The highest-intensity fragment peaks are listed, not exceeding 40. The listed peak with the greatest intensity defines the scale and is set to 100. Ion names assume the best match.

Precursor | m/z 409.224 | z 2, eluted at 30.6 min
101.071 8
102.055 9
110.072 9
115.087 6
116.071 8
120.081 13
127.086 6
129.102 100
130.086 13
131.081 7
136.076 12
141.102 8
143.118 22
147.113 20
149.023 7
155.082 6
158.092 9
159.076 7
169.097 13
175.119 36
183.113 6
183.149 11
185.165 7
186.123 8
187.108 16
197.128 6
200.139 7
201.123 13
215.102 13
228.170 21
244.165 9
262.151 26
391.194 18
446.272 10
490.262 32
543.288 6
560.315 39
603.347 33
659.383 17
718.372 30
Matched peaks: 175.119 [y1] | 262.151 [y2] | 391.194 [y3] | 490.262 [y4] | 603.347 [y5] | 718.372 [y6] | 215.102 [b2] | 158.092 [y1-NH3] | 187.108 [a2] | 102.055 [Imm-E]
Top hit: VDIVESR [0.99]
Modified residues: none | Molecular formula: C34H60N10O13 | Calculated mass: 816.4341 Da | Backbone bonds with an ion: 6 of 6 | Taxon: Chlorella vulgaris | Order not shown by the fragments: none

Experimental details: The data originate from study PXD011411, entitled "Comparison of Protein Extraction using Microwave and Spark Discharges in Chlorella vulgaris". The sample analysed here came from Chlorella vulgaris. The study compares protein extraction from the green alga Chlorella vulgaris by classical microwave treatment and by a self-developed spark discharge (plasma), and looks at protein modifications to judge which method is gentler. Proteins were recovered from the supernatant and the pellet, processed either directly after treatment or after 2 h incubation on ice. Experimental condition: material: whole cells; treatment: spark discharge; extract: pellet; time: directly processed. Proteins were digested with trypsin. Spectra were acquired by HCD fragmentation; the instrument was Q Exactive.